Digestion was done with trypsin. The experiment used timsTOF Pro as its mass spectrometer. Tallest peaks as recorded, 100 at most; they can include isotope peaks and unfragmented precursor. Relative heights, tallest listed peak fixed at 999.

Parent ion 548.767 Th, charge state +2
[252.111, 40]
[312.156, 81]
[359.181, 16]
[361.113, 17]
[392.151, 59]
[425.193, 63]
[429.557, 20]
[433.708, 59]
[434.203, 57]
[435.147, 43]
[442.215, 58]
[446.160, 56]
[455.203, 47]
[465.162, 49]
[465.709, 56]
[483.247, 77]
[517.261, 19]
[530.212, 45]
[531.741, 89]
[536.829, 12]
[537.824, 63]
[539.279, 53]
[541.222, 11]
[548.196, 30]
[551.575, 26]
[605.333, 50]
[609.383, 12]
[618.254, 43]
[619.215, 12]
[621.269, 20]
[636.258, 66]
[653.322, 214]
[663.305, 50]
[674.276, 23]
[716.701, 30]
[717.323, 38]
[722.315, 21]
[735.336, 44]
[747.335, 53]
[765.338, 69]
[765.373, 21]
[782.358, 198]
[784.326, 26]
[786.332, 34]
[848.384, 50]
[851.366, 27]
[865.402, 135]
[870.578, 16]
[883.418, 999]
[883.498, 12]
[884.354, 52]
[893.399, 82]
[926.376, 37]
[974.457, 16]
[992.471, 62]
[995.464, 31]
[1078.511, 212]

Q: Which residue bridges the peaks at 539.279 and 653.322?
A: The match is asparagine (N): gap 114.043, residue mass 114.043.

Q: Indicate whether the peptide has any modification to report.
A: None to report.

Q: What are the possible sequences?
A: NVTENYQTK
Posterior probability: 99%

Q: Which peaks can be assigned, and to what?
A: {"442.215": "y7^2", "539.279": "y4", "541.222": "b5-17", "653.322": "y5", "765.338": "y6-17", "782.358": "y6", "865.402": "y7-18", "883.418": "y7"}

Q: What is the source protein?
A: Polysaccharide deacetylase (BKM63_16045, A0A1J7BNY8), residues 220 to 228.

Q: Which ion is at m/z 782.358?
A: It is y6 at m/z 782.358: the last 6 residues (ENYQTK), charge 1+.

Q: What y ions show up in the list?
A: y4, y5, y6 and y7.

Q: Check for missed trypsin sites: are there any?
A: None.